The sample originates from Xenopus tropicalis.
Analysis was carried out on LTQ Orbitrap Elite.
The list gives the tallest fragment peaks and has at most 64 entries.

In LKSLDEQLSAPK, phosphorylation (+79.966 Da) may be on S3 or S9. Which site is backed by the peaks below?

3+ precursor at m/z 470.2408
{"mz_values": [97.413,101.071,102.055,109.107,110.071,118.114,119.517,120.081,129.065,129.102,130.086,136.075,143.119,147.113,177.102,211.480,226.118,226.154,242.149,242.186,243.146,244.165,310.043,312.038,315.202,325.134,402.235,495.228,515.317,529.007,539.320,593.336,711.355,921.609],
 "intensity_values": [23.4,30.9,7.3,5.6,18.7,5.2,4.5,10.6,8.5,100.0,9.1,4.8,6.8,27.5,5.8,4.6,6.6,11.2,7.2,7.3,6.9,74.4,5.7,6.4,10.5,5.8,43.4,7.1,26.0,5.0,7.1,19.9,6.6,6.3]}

The site is S3, that is, LKS(ph)LDEQLSAPK. A fit to y(4) at 402.235 and y(5) at 515.317 is obtained with S3 and not with S9.

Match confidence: confident
Identified fragments: 101.071: Imm-Q, 102.055: Imm-E, 129.102: y(1)-H2O, 130.086: y(1)-NH3, 147.113: y(1), 226.154: y(2)-H2O, 242.186: b(2), 244.165: y(2), 315.202: y(3), 402.235: y(4), 515.317: y(5), 539.320: b(5)-H3PO4